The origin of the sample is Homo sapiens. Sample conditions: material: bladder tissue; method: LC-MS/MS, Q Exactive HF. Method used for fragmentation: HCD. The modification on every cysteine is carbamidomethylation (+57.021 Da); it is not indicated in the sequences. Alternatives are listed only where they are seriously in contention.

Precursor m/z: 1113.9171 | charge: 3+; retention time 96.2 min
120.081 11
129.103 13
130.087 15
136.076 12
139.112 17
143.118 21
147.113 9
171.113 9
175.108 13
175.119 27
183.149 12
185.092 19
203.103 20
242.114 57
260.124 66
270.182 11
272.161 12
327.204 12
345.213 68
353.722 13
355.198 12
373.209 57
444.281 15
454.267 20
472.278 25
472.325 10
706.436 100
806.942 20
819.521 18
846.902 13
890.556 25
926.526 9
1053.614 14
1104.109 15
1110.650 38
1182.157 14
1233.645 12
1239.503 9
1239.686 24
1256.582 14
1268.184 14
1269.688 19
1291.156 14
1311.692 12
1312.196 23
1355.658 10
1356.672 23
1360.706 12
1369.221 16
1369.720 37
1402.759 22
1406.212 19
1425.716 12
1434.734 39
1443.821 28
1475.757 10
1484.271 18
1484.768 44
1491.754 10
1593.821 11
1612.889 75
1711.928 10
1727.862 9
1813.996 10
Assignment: RTTGIVMDSGDGVTHTVPIYEGYALPHAILR (good, 90%)
Precursor mass error: +6.4 ppm; Precursor neutral mass: 3338.729 Da
What each peak is:
| m/z | ion |
|---|---|
| 175.12 | y1 |
| 472.33 | y4 |
| 706.44 | y6 |
| 353.72 | y6^2+ |
| 819.52 | y7 |
| 890.56 | y8 |
| 1053.61 | y9 |
| 1110.65 | y10 |
| 1239.69 | y11 |
| 1402.76 | y12 |
| 1612.89 | y14 |
| 806.94 | y14^2+ |
| 1104.11 | y20^2+ |
| 1233.65 | y23^2+ |
| 1291.16 | y24^2+ |
| 1356.67 | y25^2+ |
| 1406.21 | y26^2+ |
| 143.12 | internal GI-CO |
| 171.11 | internal GI |
| 175.11 | internal TT-CO |
| 185.09 | internal TT-H2O |
| 203.10 | internal TT |
| 242.11 | internal TTG-H2O |
| 260.12 | internal TTG |
| 270.18 | internal GIV |
| 272.16 | internal TGI |
| 373.21 | internal TTGI |
| 136.08 | Imm-Y |